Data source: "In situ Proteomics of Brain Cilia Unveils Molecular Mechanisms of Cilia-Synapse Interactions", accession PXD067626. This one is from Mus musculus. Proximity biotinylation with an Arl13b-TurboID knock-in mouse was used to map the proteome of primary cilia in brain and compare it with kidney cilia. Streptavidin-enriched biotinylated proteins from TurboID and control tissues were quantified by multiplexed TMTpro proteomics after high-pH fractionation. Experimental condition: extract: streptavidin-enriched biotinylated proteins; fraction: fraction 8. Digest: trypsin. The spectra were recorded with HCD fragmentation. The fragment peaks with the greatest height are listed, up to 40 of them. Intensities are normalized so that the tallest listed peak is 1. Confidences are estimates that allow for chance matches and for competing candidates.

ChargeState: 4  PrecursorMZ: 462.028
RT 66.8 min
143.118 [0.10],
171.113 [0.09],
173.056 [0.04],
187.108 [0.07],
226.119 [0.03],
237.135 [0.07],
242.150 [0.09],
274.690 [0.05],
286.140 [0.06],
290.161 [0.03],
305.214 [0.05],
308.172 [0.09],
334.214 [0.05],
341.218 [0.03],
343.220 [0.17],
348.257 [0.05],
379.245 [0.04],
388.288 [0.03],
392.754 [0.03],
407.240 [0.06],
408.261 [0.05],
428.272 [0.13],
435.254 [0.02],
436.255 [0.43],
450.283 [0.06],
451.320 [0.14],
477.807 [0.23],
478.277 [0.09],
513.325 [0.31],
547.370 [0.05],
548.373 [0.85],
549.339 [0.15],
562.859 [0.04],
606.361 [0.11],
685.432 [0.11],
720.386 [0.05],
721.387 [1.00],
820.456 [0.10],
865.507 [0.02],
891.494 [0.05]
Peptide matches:
* (tmtpro)-MLGDVAVAVHPK(tmtpro): 99%
Modified residues: a TMTpro tag on the N-terminus and a TMTpro tag on K12
Calculated monoisotopic mass: 1844.0839 Da
Bonds covered: 11 of 11
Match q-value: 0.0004
Source protein: Valine--tRNA ligase (Vars1, Q9Z1Q9)
Organism: Mus musculus
Precursor neutral mass: 1844.083 Da
Order not fixed by the main ion series: none
Peak identities: 143.12 -> internal-LG-CO; 171.11 -> internal-LG; 173.06 -> internal-GD; 237.14 -> internal-VH; 242.15 -> internal-AVA; 274.69 -> y2++; 286.14 -> internal-LGD; 305.21 -> intact tag; 308.17 -> internal-AVH; 341.22 -> internal-VAVA; 343.22 -> y3++; 392.75 -> y4++; 407.24 -> internal-VAVH; 408.26 -> a1; 428.27 -> y5++; 436.26 -> b1; 451.32 -> y1; 477.81 -> y6++; 513.33 -> y7++; 548.37 -> y2; 549.34 -> b2; 562.86 -> y8++; 606.36 -> b3; 685.43 -> y3; 721.39 -> b4; 820.46 -> b5; 891.49 -> b6